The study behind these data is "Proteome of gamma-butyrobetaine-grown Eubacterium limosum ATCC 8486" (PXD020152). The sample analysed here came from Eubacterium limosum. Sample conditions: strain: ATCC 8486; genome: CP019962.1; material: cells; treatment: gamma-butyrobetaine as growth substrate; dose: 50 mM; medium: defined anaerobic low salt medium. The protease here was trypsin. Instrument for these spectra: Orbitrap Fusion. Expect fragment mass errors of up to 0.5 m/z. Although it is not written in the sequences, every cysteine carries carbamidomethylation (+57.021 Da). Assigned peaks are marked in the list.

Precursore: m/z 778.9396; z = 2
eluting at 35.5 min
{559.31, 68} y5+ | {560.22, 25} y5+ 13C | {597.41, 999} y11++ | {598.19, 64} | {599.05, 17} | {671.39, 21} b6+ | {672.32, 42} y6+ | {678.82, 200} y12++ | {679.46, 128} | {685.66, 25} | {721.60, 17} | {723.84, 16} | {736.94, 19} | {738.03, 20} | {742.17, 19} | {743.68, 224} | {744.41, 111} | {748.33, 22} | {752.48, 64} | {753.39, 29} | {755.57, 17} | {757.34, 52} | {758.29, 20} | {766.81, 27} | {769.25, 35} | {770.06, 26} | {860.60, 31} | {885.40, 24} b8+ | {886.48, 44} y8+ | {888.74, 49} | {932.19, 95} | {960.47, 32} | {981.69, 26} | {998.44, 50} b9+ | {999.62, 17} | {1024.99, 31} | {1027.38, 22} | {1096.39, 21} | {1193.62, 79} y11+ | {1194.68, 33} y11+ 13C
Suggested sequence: SIYPPIDVLPSLSR
Confidence: 98%
Runners-up: none
Calculated mass: 1555.8610 Da | Mass error: +2.3 ppm | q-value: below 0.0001 | Protein: V-type ATP synthase beta chain (atpB, A0AAC9QXH6) | Species: Eubacterium limosum | Neutral mass: 1555.865 Da | Order not shown by the fragments: S1-I2, P4-I6, D7-V8, P10-R14